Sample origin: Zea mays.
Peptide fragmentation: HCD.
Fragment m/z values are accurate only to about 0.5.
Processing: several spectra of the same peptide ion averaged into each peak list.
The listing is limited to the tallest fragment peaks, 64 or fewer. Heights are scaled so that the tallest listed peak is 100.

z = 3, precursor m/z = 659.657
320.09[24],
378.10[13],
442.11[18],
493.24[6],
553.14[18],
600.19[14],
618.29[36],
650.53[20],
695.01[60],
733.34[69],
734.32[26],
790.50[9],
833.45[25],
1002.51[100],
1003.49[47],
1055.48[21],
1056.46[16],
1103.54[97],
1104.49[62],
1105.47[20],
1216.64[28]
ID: EGGESEATLTGLVDEWKR (confidence 0.90)
Modified residues: none
Molecular formula: C84H133N23O32
Backbone bonds with an ion: 6 of 17
Order not shown by the fragments: E1-E6, A7-T8, G11-V13, E15-R18
Peak assignments:
- b5-H2O, 442.11
- y4, 618.29
- y11-H2O^2+, 650.53
- y12^2+, 695.01
- y5, 733.34
- y5 13C, 734.32
- y8, 1002.51
- y8 13C, 1003.49
- y9, 1103.54
- y9 13C, 1104.49
- y10, 1216.64